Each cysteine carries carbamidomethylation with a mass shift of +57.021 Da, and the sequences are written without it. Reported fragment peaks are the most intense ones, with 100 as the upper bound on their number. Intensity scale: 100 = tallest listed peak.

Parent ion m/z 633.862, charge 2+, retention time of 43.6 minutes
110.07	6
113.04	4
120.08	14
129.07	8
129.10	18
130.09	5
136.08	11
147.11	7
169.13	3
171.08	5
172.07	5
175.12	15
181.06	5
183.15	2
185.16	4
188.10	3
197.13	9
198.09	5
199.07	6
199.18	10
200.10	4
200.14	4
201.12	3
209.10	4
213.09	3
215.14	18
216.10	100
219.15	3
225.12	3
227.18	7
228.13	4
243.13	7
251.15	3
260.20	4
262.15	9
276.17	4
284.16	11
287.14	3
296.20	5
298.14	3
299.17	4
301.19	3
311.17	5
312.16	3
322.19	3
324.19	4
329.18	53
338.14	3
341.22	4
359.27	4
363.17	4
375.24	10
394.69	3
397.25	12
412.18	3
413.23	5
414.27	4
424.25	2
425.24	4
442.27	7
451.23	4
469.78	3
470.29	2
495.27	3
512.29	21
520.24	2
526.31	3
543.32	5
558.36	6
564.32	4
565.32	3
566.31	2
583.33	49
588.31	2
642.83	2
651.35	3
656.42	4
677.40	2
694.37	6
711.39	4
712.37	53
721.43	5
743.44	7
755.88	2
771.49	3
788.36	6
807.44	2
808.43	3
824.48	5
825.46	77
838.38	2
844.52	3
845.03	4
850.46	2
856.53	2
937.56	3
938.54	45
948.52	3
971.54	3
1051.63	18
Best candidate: TNLLLQ[Deamidated]AHLSR (very high, 99%)
Modified residues: deamidation on Q6 | Explained intensity: 69% | Bonds covered: 9 of 10 | Protein match: U5 small nuclear ribonucleoprotein 200 kDa helicase (SNRNP200, O75643) | Protein positions: 1891-1901 | Protein's organism: Homo sapiens
Peak identities: 216.10 (b2), 825.46 (y7), 712.37 (y6), 329.18 (b3), 583.33 (y5), 938.54 (y8), 512.29 (y4), 215.14 (internal-LQ[Deamidated]-CO), 1051.63 (y9), 175.12 (y1), 199.18 (internal-LL-CO), 375.24 (y3), 262.15 (y2), 243.13 (internal-LQ[Deamidated]), 227.18 (internal-LL), 442.27 (b4), 694.37 (y6-H2O), 110.07 (immonium H), 199.07 (b2-NH3), 413.23 (y7(2+)), 311.17 (b3-H2O), 198.09 (b2-H2O), 341.22 (internal-NLL), 414.27 (a4), 200.14 (internal-NL-CO), 425.24 (b4-NH3), 209.10 (internal-AH), 228.13 (internal-NL), 451.23 (internal-LQ[Deamidated]AH), 808.43 (y7-NH3), 469.78 (y8(2+)), 301.19 (a3), 322.19 (internal-AHL), 526.31 (y9(2+)), 565.32 (y5-H2O), 188.10 (a2), 251.15 (internal-HL), 312.16 (b3-NH3), 201.12 (internal-LS), 495.27 (y4-NH3), 338.14 (internal-Q[Deamidated]AH), 566.31 (y5-NH3), 807.44 (y7-H2O), 424.25 (b4-H2O)

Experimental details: organism=Homo sapiens. For digestion, trypsin was used. Tandem mass spectra were obtained by HCD.